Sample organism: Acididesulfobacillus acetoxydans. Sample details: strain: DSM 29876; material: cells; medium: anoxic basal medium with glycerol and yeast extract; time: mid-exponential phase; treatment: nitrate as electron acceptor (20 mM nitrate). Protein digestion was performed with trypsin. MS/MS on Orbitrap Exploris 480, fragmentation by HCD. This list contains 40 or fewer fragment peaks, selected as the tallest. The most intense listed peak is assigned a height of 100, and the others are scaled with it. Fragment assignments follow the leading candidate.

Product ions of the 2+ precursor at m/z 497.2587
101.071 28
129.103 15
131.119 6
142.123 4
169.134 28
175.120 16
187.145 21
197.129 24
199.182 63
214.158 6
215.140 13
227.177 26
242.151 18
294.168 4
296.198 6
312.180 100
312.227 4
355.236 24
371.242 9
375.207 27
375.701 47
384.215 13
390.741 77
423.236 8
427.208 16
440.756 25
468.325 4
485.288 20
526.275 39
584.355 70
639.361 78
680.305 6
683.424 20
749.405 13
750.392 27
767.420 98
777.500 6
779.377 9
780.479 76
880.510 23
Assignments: 175.120: y1; 680.305: y6; 779.377: y7; 215.140: b2; 197.129: b2-H2O; 296.198: b3-H2O; 187.145: a2
Top hit: LTVTDMGTR
Probability: 90%
Close rivals: -
Calculated mass: 992.4961 Da
Precursor mass error: +6.8 ppm
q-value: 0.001
Taxon: Acididesulfobacillus acetoxydans
Observed mass: 992.503 Da